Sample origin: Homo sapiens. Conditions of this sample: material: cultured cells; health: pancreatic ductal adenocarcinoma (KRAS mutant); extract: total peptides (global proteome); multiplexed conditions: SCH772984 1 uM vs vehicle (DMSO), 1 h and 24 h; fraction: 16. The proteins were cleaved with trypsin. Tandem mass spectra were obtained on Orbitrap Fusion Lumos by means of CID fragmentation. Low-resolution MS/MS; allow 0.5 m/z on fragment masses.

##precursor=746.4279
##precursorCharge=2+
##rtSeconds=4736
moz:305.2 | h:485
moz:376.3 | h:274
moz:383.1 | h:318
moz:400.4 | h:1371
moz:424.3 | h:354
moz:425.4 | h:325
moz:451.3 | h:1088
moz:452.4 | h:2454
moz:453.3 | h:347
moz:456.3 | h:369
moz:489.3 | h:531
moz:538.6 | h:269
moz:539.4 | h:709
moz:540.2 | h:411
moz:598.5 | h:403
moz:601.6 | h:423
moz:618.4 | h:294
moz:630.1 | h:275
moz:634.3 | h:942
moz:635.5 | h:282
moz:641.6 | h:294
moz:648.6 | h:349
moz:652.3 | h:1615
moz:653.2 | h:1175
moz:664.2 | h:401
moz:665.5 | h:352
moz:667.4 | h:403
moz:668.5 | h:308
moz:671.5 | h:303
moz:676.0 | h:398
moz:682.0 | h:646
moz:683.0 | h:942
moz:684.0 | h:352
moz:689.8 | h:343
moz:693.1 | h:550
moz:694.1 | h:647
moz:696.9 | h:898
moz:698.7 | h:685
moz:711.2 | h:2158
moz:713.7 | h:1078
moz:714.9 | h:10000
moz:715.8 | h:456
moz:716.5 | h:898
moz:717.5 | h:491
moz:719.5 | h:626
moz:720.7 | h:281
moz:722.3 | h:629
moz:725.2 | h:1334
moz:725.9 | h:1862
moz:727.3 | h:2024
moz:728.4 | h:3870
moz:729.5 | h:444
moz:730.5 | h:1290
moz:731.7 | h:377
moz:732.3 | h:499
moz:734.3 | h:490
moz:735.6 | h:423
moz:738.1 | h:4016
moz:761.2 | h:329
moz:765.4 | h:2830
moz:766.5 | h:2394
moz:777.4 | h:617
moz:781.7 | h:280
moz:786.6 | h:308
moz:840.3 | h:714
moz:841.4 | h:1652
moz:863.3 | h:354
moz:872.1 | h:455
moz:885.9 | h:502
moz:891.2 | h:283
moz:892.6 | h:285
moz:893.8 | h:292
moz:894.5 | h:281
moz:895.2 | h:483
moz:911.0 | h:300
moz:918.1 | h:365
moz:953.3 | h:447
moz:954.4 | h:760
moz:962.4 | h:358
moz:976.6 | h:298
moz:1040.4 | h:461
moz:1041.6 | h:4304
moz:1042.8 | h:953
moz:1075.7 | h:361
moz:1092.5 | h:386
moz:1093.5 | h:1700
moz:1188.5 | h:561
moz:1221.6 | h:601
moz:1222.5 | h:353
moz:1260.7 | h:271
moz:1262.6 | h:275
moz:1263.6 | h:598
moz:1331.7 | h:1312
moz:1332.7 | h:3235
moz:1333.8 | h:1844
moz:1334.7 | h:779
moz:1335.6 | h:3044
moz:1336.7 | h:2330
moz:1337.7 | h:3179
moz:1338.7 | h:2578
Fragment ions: 383.1 [y3-NH3] | 424.3 [a1] | 452.4 [b1] | 453.3 [b1 iso1] | 539.4 [b2] | 634.3 [b3-H2O] | 652.3 [b3] | 727.3 [y6] | 765.4 [b4] | 1040.4 [y9] | 1092.5 [b7]
Sequences that fit:
  [TMTpro]-FSLLPTEQPR	highly likely, 90%
Chemical formula: C62[13C]7H111N15[15N]2O19
Mass error: -0.3 ppm
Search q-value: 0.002
Protein match: Adrenocortical dysplasia protein homolog (ACD, Q96AP0)
Position in protein: 123-132
Taxon: Homo sapiens
Precursor neutral mass: 1490.841 Da